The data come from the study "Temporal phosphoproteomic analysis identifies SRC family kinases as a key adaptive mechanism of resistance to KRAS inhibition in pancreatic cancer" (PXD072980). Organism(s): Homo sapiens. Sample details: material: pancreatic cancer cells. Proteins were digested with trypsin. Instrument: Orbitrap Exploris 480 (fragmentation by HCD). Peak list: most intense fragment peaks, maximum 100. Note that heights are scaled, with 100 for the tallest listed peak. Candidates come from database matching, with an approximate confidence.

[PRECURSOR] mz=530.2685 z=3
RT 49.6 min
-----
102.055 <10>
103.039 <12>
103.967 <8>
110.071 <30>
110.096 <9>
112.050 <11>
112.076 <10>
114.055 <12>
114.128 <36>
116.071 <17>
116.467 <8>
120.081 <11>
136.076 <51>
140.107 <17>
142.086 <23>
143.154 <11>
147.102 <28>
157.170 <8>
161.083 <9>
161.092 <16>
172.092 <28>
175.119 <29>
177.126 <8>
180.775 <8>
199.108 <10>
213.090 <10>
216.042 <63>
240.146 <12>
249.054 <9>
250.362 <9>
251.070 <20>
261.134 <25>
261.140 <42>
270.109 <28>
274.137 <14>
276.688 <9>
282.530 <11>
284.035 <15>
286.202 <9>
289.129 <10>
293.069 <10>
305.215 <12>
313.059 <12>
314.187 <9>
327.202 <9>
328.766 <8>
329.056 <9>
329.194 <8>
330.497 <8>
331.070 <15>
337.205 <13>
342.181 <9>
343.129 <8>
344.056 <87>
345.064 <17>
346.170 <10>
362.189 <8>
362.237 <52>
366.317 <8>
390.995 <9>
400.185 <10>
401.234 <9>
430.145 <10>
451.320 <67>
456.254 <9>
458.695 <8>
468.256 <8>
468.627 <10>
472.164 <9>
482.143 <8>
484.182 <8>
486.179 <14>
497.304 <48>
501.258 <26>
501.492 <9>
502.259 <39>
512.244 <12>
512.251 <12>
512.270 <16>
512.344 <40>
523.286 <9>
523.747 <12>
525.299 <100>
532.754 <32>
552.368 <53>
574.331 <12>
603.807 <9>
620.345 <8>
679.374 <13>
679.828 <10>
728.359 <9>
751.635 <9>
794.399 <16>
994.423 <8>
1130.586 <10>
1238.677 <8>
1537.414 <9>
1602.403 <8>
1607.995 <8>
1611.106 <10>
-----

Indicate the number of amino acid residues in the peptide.
8 amino acid residues.

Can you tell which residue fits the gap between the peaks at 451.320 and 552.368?
The step is 101.048; threonine (T) has residue mass 101.048 and matches it.

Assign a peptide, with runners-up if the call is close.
{"(+304.21)-GYPGDY(+79.97)TK(+304.21)": "almost certain"}

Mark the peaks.
imm(Y) (136.076); imm(Y(ph)) (216.042); int PGD (270.109); y(2)++ (276.688); intact tag (305.215); b(1) (362.237); y(1) (451.320); a(2) (497.304); y(6)-H2O++ (523.747); b(2) (525.299); y(6)++ (532.754); y(2) (552.368); b(4) (679.374); b(5) (794.399)

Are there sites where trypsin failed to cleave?
None were missed.

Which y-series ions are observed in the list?
y1, y2 and y6.

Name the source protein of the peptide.
Trifunctional purine biosynthetic protein adenosine-3 (GART, P22102), residues 343 to 350.